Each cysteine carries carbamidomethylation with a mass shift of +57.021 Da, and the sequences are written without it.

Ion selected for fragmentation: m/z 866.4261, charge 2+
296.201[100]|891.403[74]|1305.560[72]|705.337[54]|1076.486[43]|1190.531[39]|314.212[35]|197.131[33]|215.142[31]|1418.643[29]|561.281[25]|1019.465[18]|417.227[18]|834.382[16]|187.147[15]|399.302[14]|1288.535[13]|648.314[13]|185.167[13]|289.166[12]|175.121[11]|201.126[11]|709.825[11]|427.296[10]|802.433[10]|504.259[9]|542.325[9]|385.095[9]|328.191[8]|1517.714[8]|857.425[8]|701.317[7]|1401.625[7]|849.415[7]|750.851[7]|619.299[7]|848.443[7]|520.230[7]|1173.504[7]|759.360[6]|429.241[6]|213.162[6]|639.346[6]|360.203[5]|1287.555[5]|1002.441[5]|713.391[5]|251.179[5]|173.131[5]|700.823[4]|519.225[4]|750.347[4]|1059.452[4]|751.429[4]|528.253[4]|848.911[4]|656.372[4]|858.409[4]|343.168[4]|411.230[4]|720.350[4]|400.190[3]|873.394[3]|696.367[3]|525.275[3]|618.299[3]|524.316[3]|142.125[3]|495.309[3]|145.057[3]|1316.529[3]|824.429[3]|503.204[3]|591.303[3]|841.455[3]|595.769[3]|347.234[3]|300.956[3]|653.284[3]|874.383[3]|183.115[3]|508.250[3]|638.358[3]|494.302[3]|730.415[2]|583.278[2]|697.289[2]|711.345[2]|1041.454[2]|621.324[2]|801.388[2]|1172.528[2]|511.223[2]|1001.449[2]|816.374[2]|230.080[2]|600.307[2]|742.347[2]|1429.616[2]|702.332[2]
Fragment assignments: 173.13 internal TV-CO | 175.12 y_1+ | 183.12 internal TV-H2O | 185.17 internal VI-CO | 187.15 a_2+ | 197.13 b_2-H2O+ | 201.13 internal TV | 213.16 internal VI | 215.14 b_2+ | 230.08 internal DN | 289.17 y_2+ | 296.20 b_3-H2O+ | 314.21 b_3+ | 328.19 internal VID | 343.17 internal IDN | 360.20 y_3+ | 399.30 a_4+ | 400.19 internal IDNG | 417.23 y_4+ | 427.30 b_4+ | 429.24 internal TVID | 504.26 y_5+ | 524.32 b_5-H2O+ | 542.33 b_5+ | 561.28 y_6+ | 595.77 y_13++ | 638.36 b_6-H2O+ | 639.35 b_6-NH3+ | 648.31 y_7+ | 653.28 y_14++ | 656.37 b_6+ | 696.37 b_7-NH3+ | 700.82 y_15-H2O++ | 701.32 y_15-NH3++ | 705.34 y_8+ | 709.83 y_15++ | 713.39 b_7+ | 750.85 y_16-NH3++ | 759.36 y_16++ | 816.37 y_9-H2O+ | 824.43 b_8-NH3+ | 834.38 y_9+ | 841.46 b_8+ | 857.43 prec-H2O++ | 873.39 y_10-H2O+ | 874.38 y_10-NH3+ | 891.40 y_10+ | 1001.45 y_11-H2O+ | 1002.44 y_11-NH3+ | 1019.47 y_11+ | 1059.45 y_12-NH3+ | 1076.49 y_12+ | 1172.53 y_13-H2O+ | 1173.50 y_13-NH3+ | 1190.53 y_13+ | 1287.56 y_14-H2O+ | 1288.54 y_14-NH3+ | 1305.56 y_14+ | 1401.63 y_15-NH3+ | 1418.64 y_15+ | 1517.71 y_16+
Sequences that fit:
#1 ITVIDNGQGEGSGSGANR (prob. 99%)
Modifications: none; Matched intensity: 86%; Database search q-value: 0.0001; Protein: Flotillin family protein (RAK27_01055, A0AAW9JY12); Position in protein: 421-438; Organism: Carnobacterium maltaromaticum; Precursor neutral mass: 1730.838 Da

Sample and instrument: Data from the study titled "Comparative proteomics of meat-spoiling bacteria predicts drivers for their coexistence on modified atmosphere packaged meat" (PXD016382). Recorded for this sample: material: bacterial cells; medium: meat simulation medium; time: exponential growth phase. Digested with trypsin. Instrument used: Q Exactive HF-X. Fragmentation used: HCD.